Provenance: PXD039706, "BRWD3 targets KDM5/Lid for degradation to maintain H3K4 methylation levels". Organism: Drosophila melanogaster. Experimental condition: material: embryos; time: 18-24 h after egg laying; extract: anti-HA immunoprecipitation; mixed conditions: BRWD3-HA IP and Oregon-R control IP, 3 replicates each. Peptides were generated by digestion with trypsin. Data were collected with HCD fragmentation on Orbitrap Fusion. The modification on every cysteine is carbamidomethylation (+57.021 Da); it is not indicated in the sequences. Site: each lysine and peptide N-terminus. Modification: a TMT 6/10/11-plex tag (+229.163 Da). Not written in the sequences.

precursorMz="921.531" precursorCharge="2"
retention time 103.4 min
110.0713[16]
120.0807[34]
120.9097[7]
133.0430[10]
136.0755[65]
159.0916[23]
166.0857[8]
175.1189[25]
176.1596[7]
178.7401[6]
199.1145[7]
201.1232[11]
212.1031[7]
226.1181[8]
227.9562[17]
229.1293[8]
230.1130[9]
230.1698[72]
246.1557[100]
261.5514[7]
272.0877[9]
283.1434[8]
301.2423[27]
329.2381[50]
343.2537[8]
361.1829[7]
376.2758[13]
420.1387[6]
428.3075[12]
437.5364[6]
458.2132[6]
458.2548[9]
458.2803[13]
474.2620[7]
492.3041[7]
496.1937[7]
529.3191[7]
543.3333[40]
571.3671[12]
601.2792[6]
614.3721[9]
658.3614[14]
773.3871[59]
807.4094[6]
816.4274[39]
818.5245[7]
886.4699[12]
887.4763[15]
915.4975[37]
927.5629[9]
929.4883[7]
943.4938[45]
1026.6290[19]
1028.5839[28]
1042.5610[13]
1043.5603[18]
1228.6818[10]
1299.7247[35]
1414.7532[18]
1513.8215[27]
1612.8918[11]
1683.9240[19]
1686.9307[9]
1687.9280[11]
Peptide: VVDASDVLLQVLDAR (prob. 99%)
PTMs: only the fixed ones
Molecular formula: C78[13C]4H141N20[15N]O26
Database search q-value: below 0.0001
Precursor neutral mass: 1841.047 Da
Order not fixed by the main ion series: S5-D6, L9-V11
Interpreted peaks: 246.1557 is y2 | 230.1698 is intact tag | 329.2381 is b1 | 543.3333 is b3 | 816.4274 is b6 | 915.4975 is b7 | 1299.7247 is y12 | 1028.5839 is b8 | 301.2423 is a1 | 1513.8215 is y14 | 175.1189 is y1 | 1026.6290 is y9 | 1414.7532 is y13 | 428.3075 is b2 | 1228.6818 is y11 | 614.3721 is b4 | 927.5629 is y8 | 229.1293 is y2-NH3 | 361.1829 is y3 | 474.2620 is y4